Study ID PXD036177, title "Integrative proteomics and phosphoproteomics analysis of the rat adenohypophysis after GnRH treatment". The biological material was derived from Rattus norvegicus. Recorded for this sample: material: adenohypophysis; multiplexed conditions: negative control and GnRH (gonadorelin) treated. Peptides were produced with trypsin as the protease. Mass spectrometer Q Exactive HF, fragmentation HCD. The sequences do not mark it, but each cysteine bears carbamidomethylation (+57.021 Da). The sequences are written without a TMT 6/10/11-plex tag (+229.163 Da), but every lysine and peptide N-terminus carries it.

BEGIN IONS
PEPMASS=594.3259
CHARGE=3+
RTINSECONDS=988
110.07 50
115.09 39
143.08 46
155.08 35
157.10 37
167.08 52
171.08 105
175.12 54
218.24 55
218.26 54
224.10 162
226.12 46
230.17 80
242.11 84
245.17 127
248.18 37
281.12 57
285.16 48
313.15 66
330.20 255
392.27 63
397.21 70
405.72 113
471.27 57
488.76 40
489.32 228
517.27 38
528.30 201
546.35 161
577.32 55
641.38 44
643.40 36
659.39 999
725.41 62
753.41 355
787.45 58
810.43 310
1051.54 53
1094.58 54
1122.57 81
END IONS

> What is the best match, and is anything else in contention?
GPSGPQGPSGAP[Oxidation]GP[Oxidation]K
Posterior probability: 90%

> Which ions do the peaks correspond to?
- 143.08: int P[Oxidation]G-28
- 155.08: int GP
- 171.08: int P[Oxidation]G
- 224.10: int PSG-18
- 226.12: int PQ
- 230.17: tag ion
- 242.11: int PSG
- 245.17: y2(2+)
- 313.15: int PSGA
- 330.20: y4(2+)
- 471.27: b3
- 489.32: y2
- 528.30: b4
- 546.35: y3
- 641.38: y4-18
- 659.39: y4
- 725.41: a6
- 753.41: b6
- 787.45: y6
- 810.43: b7
- 1051.54: b10
- 1094.58: a11
- 1122.57: b11

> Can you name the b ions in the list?
b3, b4, b6, b7, b10 and b11.

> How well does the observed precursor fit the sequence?
m/z calculated: 594.3246. Resulting error: +2.1 ppm.

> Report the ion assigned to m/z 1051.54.
The peak at m/z 1051.54 is the ion b10, which here means the first 10 residues (GPSGPQGPSG), charge 1+.

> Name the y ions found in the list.
y2, y3, y4 and y6.